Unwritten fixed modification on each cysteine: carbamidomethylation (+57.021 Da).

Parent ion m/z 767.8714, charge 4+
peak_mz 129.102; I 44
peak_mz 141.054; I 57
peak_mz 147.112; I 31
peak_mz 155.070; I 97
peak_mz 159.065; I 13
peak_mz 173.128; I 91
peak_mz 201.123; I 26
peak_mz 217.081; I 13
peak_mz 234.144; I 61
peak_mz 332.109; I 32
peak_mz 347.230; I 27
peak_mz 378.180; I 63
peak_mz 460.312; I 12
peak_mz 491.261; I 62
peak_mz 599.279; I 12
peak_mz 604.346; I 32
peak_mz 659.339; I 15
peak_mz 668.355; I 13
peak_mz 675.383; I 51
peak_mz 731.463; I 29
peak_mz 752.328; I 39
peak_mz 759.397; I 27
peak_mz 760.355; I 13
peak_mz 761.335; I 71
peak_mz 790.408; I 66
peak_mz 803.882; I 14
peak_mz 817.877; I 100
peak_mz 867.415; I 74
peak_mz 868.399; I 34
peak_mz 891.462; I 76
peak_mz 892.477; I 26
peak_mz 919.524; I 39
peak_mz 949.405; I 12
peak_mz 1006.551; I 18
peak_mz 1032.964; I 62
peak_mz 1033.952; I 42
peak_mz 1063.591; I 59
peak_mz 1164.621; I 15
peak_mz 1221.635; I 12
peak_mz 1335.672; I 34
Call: LKENNHCHVACSALVTDDLTDAIICAK
Confidence: 90%
Calculated mass: 3067.4525 Da; Mass error: +1.3 ppm; Bonds covered: 11 of 26; Neutral mass: 3067.456 Da; Residues the ladder does not order: L1-A13, T16-D18, C25-A26
Ions assigned:
peak_mz 129.102; I 44; assignment y(1)-H2O
peak_mz 141.054; I 57; assignment ?
peak_mz 147.112; I 31; assignment y(1)
peak_mz 155.070; I 97; assignment ?
peak_mz 159.065; I 13; assignment ?
peak_mz 173.128; I 91; assignment ?
peak_mz 201.123; I 26; assignment y(2)-NH3
peak_mz 217.081; I 13; assignment int. TD
peak_mz 234.144; I 61; assignment ?
peak_mz 332.109; I 32; assignment int. TDD
peak_mz 347.230; I 27; assignment ?
peak_mz 378.180; I 63; assignment y(3)
peak_mz 460.312; I 12; assignment ?
peak_mz 491.261; I 62; assignment y(4)
peak_mz 599.279; I 12; assignment ?
peak_mz 604.346; I 32; assignment y(5)
peak_mz 659.339; I 15; assignment ?
peak_mz 668.355; I 13; assignment ?
peak_mz 675.383; I 51; assignment y(6)
peak_mz 731.463; I 29; assignment ?
peak_mz 752.328; I 39; assignment b(13)-H2O++
peak_mz 759.397; I 27; assignment ?
peak_mz 760.355; I 13; assignment b(20)+++
peak_mz 761.335; I 71; assignment b(13)++
peak_mz 790.408; I 66; assignment y(7)
peak_mz 803.882; I 14; assignment ?
peak_mz 817.877; I 100; assignment b(14)++
peak_mz 867.415; I 74; assignment b(15)++
peak_mz 868.399; I 34; assignment ?
peak_mz 891.462; I 76; assignment y(8)
peak_mz 892.477; I 26; assignment ?
peak_mz 919.524; I 39; assignment ?
peak_mz 949.405; I 12; assignment ?
peak_mz 1006.551; I 18; assignment ?
peak_mz 1032.964; I 62; assignment b(18)++
peak_mz 1033.952; I 42; assignment ?
peak_mz 1063.591; I 59; assignment ?
peak_mz 1164.621; I 15; assignment ?
peak_mz 1221.635; I 12; assignment ?
peak_mz 1335.672; I 34; assignment ?

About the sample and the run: The sample analysed here came from Homo sapiens. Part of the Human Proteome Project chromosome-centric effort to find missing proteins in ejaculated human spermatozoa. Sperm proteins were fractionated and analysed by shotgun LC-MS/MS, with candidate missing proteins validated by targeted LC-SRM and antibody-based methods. Sample details: material: ejaculated spermatozoa. Proteolysis: trypsin. Note that fragmentation was by HCD.